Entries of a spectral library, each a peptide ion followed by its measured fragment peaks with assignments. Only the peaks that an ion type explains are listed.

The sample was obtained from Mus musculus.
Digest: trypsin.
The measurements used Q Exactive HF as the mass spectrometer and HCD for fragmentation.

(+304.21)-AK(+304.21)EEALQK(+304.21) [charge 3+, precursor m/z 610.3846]
451.321, 1000 <y1>; 305.215, 657 <cleaved tag>; 579.380, 412 <y2>; 348.257, 326 <a1>; 569.344, 323 <b5(2+)>; 533.825, 281 <b4(2+)>
625.885, 248 <b6(2+)>; 763.501, 242 <y4>; 692.465, 238 <y3>; 376.252, 225 <b1>; 562.354, 219 <y2-17>; 892.546, 192 <y5>
689.915, 135 <b7(2+)>; 1066.648, 132 <b4>; 1137.684, 130 <b5>; 469.303, 113 <b3(2+)>; 1021.589, 110 <y6>; 762.430, 103 <int K(+304.21)EEA>
1250.757, 99 <b6>; 561.369, 43 <y2-18>
Conf.: 0.99

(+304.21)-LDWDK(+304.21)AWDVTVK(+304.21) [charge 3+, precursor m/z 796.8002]
451.321, 1000 <y1>; 533.327, 691 <b2>; 819.945, 596 <b8(2+)>; 651.439, 526 <y3>; 834.435, 509 <b4>; 750.507, 454 <y4>
305.215, 432 <cleaved tag>; 550.390, 330 <y2>; 418.299, 324 <b1>; 865.535, 268 <y5>; 669.391, 257 <b6(2+)>; 633.873, 223 <b5(2+)>
1051.615, 180 <y6>; 777.983, 143 <y8(2+)>; 805.455, 135 <int WDK(+304.21)A>; 390.305, 132 <a1>; 910.998, 130 <b10-18(2+)>; 869.480, 124 <b9(2+)>
928.535, 119 <y10(2+)>; 1122.652, 113 <y7>; 920.003, 112 <b10(2+)>; 719.408, 95 <b3>; 1638.882, 82 <b8>; 986.047, 54 <y11(2+)>
691.414, 50 <a3>; 762.431, 49 <b7(2+)>; 159.092, 47 <immonium W>; 969.540, 44 <b11(2+)>; 1337.777, 43 <b6>; 1266.737, 39 <b5>
1104.641, 39 <y7-18>; 960.531, 38 <b11-18(2+)>; 849.446, 34 <int DWDK(+304.21)>
Conf.: 0.99

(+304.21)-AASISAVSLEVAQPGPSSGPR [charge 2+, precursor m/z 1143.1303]
754.387, 1000 <y8>; 1381.713, 667 <y14>; 534.322, 563 <b3>; 1638.846, 475 <y17>; 376.251, 387 <b1>; 734.439, 375 <b5>
904.546, 373 <b7>; 805.477, 332 <b6>; 1838.955, 328 <y19>; 447.290, 284 <b2>; 787.465, 281 <b6-18>; 1909.998, 279 <y20>
1480.773, 268 <y15>; 991.580, 259 <b8>; 647.408, 245 <b4>; 1052.549, 237 <y11>; 737.361, 200 <y8-17>; 1181.596, 130 <y12>
1294.669, 124 <y13>; 953.483, 116 <y10>; 1751.934, 115 <y18>; 1551.816, 114 <y16>; 619.412, 106 <a4>; 882.446, 93 <y9>
305.215, 93 <cleaved tag>; 1233.704, 86 <b10>; 1134.122, 78 <precursor-18(2+)>; 657.336, 74 <y7>; 1620.835, 68 <y17-18>; 1332.778, 63 <b11>
Conf.: 0.99